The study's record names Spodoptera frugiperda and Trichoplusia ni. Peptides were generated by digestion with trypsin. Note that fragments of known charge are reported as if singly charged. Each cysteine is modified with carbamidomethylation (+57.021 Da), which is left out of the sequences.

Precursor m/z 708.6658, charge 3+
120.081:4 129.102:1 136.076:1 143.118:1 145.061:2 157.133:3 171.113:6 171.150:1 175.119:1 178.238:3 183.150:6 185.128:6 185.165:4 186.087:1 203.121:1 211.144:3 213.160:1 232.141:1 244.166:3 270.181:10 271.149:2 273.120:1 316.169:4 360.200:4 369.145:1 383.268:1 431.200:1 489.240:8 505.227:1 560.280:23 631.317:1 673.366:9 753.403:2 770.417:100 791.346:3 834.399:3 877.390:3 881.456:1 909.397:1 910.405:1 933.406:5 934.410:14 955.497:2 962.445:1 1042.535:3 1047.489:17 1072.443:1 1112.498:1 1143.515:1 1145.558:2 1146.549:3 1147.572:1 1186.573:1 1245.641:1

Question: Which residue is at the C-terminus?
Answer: R, that is, arginine.

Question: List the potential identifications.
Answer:
  IAMVESCFGSSGQPLAEQGR (0.99)

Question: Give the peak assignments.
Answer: y1 +R at 175.12; y2 +G at 232.14; y3 +Q at 360.20; y4 +E at 489.24; y5 +A at 560.28; y6 +L at 673.37; y7 +P at 770.42; y9 +GQ at 955.50; y10 +S at 1042.54; y12 +GS at 1186.57; b2 +IA at 185.13; b3 +M at 316.17; b6 +VES at 631.32; b7 +C at 791.35; y8-NH3 at 881.46; a2 at 157.13; internal-GS at 145.06; internal-PL-CO at 183.15; internal-GQ at 186.09; internal-PL at 211.14; internal-SGQ at 273.12; internal-AMVE at 431.20; imm F at 120.08